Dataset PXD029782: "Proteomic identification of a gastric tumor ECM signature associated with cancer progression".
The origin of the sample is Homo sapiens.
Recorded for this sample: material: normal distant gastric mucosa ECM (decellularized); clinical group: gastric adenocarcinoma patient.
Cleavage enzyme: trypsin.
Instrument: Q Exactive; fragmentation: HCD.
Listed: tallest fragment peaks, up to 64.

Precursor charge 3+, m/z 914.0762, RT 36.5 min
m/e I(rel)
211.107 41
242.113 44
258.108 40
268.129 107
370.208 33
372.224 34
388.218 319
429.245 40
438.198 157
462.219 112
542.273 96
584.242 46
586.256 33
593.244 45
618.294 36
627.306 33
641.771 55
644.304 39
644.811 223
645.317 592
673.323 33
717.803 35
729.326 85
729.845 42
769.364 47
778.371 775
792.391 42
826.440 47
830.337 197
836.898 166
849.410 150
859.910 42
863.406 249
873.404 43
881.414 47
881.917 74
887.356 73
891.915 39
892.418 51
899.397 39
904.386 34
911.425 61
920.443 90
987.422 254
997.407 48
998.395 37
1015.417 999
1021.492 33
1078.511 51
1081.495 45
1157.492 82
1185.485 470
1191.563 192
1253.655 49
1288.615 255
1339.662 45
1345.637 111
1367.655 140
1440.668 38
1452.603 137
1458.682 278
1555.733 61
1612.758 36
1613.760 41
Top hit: GNDGARGSDGQP(ox)GPP(ox)GPP(ox)GTAGFP(ox)GSP(ox)GAK - 0.75
Precursor neutral mass: 2739.207 Da
Labelled peaks:
1015.42,b11
778.37,y17^2
645.32,y7
1185.49,b13
388.22,y4
1458.68,y16
1288.62,y14
987.42,a11
863.41,y19^2
644.81,y14^2
830.34,b9
1191.56,y13
438.20,P(ox)GPP(ox)G internal
849.41,y9
1452.60,b16
1345.64,y15
268.13,P(ox)GP internal
920.44,y10
1157.49,a13
887.36,b10
1555.73,y17
641.77,b14^2
1078.51,y12
997.41,b11-18
769.36,y17-18^2
584.24,b13-18^2
593.24,b13^2
242.11,QP(ox) internal
729.85,y16^2
792.39,y8
211.11,PP(ox) internal
1613.76,y18+i
258.11,P(ox)GS internal
1440.67,y16-18
998.40,b11-17
1612.76,y18
717.80,b16-18^2
370.21,y4-18
1021.49,y11
673.32,y15^2
627.31,y7-18